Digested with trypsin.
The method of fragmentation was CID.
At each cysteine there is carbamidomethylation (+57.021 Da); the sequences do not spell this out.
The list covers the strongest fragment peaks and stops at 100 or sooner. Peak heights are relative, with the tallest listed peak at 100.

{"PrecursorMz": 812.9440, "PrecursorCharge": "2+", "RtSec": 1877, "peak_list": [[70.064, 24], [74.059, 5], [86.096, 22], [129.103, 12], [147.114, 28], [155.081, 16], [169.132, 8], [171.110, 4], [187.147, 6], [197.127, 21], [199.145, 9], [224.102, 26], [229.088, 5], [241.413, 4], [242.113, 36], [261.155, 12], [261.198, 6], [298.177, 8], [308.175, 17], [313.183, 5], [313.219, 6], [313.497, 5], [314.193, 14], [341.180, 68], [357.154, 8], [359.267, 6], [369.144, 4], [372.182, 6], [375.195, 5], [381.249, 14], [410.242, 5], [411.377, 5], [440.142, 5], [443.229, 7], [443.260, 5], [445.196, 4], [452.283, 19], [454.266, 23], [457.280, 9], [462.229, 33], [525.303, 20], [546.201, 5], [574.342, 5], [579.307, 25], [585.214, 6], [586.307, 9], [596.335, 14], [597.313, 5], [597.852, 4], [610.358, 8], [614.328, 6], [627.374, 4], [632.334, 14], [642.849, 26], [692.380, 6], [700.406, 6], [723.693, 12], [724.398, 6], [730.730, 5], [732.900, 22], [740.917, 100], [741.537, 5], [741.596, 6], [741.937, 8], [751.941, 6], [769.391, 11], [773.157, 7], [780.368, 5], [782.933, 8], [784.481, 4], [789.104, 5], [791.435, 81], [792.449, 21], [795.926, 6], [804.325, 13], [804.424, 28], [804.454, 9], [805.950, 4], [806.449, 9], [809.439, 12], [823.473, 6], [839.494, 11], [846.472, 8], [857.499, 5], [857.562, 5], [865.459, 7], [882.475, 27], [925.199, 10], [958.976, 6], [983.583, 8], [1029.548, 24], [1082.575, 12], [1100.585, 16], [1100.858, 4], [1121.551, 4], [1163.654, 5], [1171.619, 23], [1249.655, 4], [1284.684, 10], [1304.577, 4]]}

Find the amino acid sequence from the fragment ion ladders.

The neutral mass calculated from the precursor m/z 812.9440 and charge 2+ is 1623.873 Da.

Take water plus a proton (19.018) as the start and read the y series from the C-terminus:
y1 147.114: +128.096 = K
y2 261.155: +114.041 = N
y3 375.195: +114.040 = N
y4 462.229: +87.034 = S
y6 632.334: +170.105 = a mass that would fit A + V, or G + L/I
y7 769.391: +137.057 = H
y8 882.475: +113.084 = L/I
y9 1029.548: +147.073 = F
y10 1100.585: +71.037 = A
y11 1171.619: +71.034 = A
y12 1284.684: +113.065 = L/I
MH+ minus the last y ion: 340.20 = a gap that this step does not resolve

Reading the b ions from the N-terminus, with a proton (1.007) as the start:
b ion 242.113: +241.106 = a gap that this step does not resolve
b ion 341.180: +99.067 = V
b ion 454.266: +113.086 = L/I
b ion 525.303: +71.037 = A
b ion 596.335: +71.032 = A
b ion 1163.654: +567.319 = a gap that this step does not resolve

Putting the steps together: <241.106>VLAAFLH<170.105>SNNK. This is not a full sequence. Leu and Ile weigh the same, so both are written L.

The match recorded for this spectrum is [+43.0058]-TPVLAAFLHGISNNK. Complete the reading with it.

[+43.0058]-TP weighs 241.106, for the gap of 241.106.
GI weighs 170.106, for the gap of 170.105.
Total: 1623.873 Da calculated, 1623.873 Da from the precursor.

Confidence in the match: highly likely
Fragment annotation: [(147.114, "y1"), (261.155, "y2"), (375.195, "y3"), (462.229, "y4"), (632.334, "y6"), (769.391, "y7"), (882.475, "y8"), (1029.548, "y9"), (1100.585, "y10"), (1171.619, "y11"), (586.307, "y11^2"), (1284.684, "y12"), (642.849, "y12^2"), (692.380, "y13^2"), (740.917, "y14^2"), (242.113, "b2"), (341.180, "b3"), (454.266, "b4"), (525.303, "b5"), (596.335, "b6"), (1163.654, "b11"), (129.103, "y1-H2O"), (445.196, "y4-NH3"), (614.328, "y6-H2O"), (865.459, "y8-NH3"), (1082.575, "y10-H2O"), (224.102, "b2-H2O"), (313.183, "a3"), (804.424, "p-NH3^2"), (169.132, "internal PV-CO"), (197.127, "internal PV"), (381.249, "internal PVLA"), (452.283, "internal PVLAA"), (70.064, "imm(P)"), (74.059, "imm(T)"), (86.096, "imm(L/I)")]